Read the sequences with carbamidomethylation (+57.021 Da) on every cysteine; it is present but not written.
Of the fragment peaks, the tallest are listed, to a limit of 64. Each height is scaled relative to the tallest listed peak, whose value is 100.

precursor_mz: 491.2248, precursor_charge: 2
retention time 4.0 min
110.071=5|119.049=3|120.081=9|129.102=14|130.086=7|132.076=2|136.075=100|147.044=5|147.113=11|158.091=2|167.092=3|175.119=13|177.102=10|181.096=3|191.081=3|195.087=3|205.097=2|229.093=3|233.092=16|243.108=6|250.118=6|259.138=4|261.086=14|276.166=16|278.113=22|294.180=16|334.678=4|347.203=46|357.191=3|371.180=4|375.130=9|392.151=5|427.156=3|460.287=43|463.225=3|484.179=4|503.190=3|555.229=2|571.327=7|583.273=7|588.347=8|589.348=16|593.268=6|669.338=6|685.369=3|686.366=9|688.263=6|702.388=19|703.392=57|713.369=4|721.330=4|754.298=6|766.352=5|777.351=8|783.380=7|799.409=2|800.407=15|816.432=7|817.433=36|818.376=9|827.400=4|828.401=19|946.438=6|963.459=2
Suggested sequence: GFGHSSDFK (90%)
Precursor error: -0.2 ppm
Intensity explained: 14%
Bond coverage: 4 of 8
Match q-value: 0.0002
Precursor neutral mass: 980.435 Da
Order taken from the database: G1-F2, G3-H4, S5-D7
Fragment annotation: 110.07 = imm(H), 120.08 = imm(F), 129.10 = y1-H2O, 130.09 = y1-NH3, 147.11 = y1, 177.10 = a2, 205.10 = b2, 294.18 = y2, 555.23 = b6-H2O, 583.27 = y5, 688.26 = b7, 777.35 = y7

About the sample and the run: Digest: trypsin. Instrument of acquisition: Orbitrap Fusion Lumos.